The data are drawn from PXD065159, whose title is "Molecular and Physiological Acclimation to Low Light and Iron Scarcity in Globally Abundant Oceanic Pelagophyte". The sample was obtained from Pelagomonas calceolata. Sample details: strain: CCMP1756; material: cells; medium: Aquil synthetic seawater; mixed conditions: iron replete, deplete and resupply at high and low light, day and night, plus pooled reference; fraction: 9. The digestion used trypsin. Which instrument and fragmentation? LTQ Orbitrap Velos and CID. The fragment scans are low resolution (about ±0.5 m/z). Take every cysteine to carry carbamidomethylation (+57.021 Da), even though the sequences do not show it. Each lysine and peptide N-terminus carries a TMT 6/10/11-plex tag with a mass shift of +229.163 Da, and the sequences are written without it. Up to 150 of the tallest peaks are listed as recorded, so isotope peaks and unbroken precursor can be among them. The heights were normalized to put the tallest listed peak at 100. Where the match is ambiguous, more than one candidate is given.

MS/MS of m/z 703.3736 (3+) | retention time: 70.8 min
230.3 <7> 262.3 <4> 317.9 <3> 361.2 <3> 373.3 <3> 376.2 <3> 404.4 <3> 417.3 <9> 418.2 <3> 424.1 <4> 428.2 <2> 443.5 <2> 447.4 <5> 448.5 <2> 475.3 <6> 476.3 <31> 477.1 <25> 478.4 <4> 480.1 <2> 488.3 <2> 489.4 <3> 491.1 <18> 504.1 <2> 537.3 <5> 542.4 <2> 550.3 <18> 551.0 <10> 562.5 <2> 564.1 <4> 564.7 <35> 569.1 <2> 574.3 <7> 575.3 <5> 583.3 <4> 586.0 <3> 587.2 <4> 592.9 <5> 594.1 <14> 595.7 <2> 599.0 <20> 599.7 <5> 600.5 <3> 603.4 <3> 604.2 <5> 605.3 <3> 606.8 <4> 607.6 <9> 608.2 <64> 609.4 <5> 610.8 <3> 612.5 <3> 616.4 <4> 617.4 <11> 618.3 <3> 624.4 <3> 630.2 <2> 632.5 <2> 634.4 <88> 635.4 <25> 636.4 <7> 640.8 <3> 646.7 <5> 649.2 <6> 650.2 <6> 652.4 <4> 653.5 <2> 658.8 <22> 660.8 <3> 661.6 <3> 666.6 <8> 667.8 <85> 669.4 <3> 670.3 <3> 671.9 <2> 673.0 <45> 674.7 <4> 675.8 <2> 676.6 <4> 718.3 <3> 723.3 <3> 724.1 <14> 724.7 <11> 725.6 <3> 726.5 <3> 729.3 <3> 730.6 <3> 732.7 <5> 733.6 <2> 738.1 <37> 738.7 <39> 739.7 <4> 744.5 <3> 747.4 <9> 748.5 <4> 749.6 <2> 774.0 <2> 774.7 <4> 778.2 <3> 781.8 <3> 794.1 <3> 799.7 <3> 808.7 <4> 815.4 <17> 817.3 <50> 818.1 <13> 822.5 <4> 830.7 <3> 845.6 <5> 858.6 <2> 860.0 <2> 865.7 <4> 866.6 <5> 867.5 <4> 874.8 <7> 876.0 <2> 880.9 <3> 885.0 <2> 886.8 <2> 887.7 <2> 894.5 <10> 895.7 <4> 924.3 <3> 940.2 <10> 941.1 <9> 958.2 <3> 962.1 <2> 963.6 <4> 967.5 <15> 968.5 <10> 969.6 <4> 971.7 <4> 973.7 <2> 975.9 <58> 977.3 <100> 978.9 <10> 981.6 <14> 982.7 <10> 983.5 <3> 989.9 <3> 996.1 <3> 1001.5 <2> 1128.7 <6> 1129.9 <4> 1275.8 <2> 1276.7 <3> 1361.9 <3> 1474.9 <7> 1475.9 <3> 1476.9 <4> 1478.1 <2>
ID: MDKFFSFIPGMSSR (confidence 99%)
Modified residues: only the fixed ones | Theoretical neutral mass: 2107.1000 Da | Matched intensity: 36% | Bond coverage: 12 of 13 | Protein: AAA+ ATPase domain-containing protein (PECAL_3P11740, A0A8J2WWG8) | Neutral mass: 2107.099 Da | Order not shown by the fragments: M11-S12
Assigned peaks: 262.3 = y2 +SR, 537.3 = y5 +GMS, 634.4 = y6 +P, 747.4 = y7 +I, 894.5 = y8 +F, 981.6 = y9 +S, 1128.7 = y10 +F, 1275.8 = y11 +F, 817.3 = y12(2+) +K, 361.2 = b1 +M, 476.3 = b2 +D, 417.3 = b3(2+) +K, 608.2 = b6(2+) +FFS, 1361.9 = b7 +F, 1474.9 = b8 +I, 738.1 = b8(2+), 815.4 = b10(2+) +PG, 967.5 = b13(2+) +MSS, 617.4 = y6-17, 491.1 = b4(2+) or y9(2+), 564.7 = y10(2+) or b5(2+), 618.3 = y6-17 13C, 635.4 = y6 13C, 748.5 = y7 13C, 895.7 = y8 13C, 982.7 = y9 13C, 1129.9 = y10 13C, 1475.9 = b8 13C